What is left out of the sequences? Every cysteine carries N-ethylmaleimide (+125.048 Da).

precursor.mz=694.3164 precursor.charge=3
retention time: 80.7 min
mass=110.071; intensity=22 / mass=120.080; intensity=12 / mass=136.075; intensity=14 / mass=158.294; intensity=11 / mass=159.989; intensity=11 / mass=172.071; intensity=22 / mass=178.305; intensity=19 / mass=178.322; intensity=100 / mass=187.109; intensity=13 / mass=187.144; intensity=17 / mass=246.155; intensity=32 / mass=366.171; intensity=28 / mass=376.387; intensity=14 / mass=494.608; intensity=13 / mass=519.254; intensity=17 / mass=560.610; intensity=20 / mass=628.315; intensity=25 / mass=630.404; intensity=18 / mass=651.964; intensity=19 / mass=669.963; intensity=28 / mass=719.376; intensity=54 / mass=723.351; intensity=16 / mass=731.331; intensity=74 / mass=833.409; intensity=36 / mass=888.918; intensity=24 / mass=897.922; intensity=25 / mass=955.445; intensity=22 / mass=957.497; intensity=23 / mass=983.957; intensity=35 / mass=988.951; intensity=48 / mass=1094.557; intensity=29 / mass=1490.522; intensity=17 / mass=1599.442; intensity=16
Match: NGDECPFVHLLPDGTDAR
Confidence in the match: 99%
Modified residues: only the fixed ones
Molecular formula: C89H133N25O31S
Precursor error: -2.2 ppm
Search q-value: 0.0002
Precursor neutral mass: 2079.927 Da
Peak identities:
y7+: 731.33
y13++: 719.38
y14++: 833.41
y17++: 983.96
y2+: 246.16
y10+: 1094.56
y7++: 366.17
y15++: 897.92
y15-H2O++: 888.92
y9+: 957.50
immonium H: 110.07
b2+: 172.07
y16++: 955.45
y5+: 519.25
immonium F: 120.08

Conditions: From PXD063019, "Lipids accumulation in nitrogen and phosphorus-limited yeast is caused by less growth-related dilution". Species listed for the study: Yarrowia lipolytica and Rhodotorula toruloides. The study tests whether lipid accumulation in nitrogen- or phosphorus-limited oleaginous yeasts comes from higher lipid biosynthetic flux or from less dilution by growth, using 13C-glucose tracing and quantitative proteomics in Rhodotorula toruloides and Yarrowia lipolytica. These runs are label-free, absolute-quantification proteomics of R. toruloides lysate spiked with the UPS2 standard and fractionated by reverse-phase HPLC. The proteins were cleaved with trypsin. Dissociation method: HCD.